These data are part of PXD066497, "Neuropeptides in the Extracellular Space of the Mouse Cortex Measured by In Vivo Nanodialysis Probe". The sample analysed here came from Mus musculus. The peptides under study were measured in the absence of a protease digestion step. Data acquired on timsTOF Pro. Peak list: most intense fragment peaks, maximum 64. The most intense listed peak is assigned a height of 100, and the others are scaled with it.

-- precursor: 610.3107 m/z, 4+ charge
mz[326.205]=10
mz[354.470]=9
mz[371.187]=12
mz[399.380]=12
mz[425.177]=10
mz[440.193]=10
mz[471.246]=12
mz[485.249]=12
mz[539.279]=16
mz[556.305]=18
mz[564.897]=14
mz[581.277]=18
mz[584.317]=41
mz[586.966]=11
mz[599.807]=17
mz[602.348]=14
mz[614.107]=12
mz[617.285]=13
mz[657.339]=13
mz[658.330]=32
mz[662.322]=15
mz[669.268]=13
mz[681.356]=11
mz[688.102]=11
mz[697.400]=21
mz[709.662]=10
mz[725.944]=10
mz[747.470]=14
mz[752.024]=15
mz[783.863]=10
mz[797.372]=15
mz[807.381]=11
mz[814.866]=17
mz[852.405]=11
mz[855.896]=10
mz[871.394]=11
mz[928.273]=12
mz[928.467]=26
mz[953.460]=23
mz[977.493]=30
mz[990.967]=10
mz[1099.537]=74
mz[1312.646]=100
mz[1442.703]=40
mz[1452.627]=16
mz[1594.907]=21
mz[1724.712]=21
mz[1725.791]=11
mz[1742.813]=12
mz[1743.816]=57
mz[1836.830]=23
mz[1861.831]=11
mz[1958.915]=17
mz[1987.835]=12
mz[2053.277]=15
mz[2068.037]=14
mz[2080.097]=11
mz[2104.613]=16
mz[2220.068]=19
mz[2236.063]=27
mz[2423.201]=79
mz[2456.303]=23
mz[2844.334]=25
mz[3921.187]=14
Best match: AIWNVINWENVTERYTACKK [90%]
PTMs: none | Formula: C110H168N30O31S | Theoretical neutral mass: 2437.2212 Da | Precursor error: -3.1 ppm | Species: Mus musculus | Precursor neutral mass: 2437.214 Da
Interpreted peaks: 485.249 b4, 581.277 y14^3, 584.317 b5, 599.807 y10^2, 697.400 b6, 977.493 y16^2, 1099.537 y9, 1312.646 y11, 2068.037 y17, 2236.063 y18-18